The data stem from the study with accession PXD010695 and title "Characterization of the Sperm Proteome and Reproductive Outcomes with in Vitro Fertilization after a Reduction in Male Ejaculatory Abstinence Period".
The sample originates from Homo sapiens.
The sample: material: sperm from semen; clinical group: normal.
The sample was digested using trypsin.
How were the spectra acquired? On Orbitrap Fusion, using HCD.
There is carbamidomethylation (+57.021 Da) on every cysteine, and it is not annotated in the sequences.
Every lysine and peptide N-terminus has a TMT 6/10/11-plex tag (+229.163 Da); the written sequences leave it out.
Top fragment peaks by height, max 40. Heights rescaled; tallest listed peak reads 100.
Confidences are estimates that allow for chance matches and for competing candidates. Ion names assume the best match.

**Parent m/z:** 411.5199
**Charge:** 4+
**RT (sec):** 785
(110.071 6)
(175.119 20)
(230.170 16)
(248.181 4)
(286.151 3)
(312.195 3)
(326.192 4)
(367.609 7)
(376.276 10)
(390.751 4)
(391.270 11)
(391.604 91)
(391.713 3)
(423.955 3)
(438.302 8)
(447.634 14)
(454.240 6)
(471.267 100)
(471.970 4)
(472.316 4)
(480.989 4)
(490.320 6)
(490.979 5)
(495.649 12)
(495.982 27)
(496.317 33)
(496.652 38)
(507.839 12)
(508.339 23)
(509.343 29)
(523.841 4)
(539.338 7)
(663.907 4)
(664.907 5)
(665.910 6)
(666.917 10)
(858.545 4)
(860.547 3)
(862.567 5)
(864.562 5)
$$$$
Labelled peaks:
175.119 → y1
471.267 → y4
391.604 → b4(3+)
423.955 → b5(3+)
447.634 → b6(3+)
490.320 → b7(3+)
286.151 → y2-17
454.240 → y4-17
230.170 → cleaved tag
Putative peptide: LKKDPAQR
Assignment confidence: 90%
Close rivals: none found
Modified residues: only the fixed ones
Formula: C65[13C]12H134N17[15N]3O18
Calculated monoisotopic mass: 1642.0499 Da
Precursor mass error: +0.4 ppm
Share of listed intensity explained: 46%
Backbone bonds with an ion: 4 of 7
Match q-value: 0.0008
Precursor neutral mass: 1642.050 Da
Residues the ladder does not order: L1-D4